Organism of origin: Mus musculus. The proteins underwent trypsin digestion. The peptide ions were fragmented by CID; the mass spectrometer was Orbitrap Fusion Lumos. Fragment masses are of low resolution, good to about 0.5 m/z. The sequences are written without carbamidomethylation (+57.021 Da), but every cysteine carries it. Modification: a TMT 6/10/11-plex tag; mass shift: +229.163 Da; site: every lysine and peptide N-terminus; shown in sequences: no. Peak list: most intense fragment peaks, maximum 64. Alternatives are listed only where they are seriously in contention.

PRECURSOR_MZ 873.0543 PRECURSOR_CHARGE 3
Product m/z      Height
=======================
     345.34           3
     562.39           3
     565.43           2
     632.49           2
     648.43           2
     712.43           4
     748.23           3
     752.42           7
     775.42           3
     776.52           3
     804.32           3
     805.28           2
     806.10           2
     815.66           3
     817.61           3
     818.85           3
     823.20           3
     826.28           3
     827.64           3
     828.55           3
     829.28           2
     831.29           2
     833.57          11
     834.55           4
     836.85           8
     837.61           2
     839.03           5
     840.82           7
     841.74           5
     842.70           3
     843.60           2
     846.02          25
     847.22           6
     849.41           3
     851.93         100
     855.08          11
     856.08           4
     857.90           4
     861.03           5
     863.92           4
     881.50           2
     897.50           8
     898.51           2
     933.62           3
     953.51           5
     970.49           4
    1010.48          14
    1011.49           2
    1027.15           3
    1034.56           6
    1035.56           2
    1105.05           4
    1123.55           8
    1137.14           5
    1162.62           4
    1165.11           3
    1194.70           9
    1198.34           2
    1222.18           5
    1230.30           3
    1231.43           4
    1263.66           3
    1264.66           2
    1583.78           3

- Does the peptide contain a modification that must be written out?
  Yes, the following: oxidation on M15.

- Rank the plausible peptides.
  DEYDEEIACTQHGQM(+15.99)YLNR, 0.99

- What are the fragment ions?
  565.43 y4 | 897.50 y7 | 1034.56 y8 | 1162.62 y9 | 1263.66 y10 | 632.49 y10^2 | 933.62 y15^2 | 1137.14 y18^2 | 345.34 b1 | 752.42 b4 | 881.50 b5 | 1010.48 b6 | 1123.55 b7 | 1194.70 b8 | 1583.78 b11 | 861.03 b12^2 | 953.51 b14^2 | 1027.15 b15^2 | 1165.11 b17^2 | 1222.18 b18^2 | 851.93 b12-18^2 | 898.51 y7 13C | 1011.49 b6 13C | 1035.56 y8 13C | 1264.66 y10 13C

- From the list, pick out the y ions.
  y4, y7, y8, y9, y10, y15 and y18.

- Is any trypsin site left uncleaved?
  Count: 0.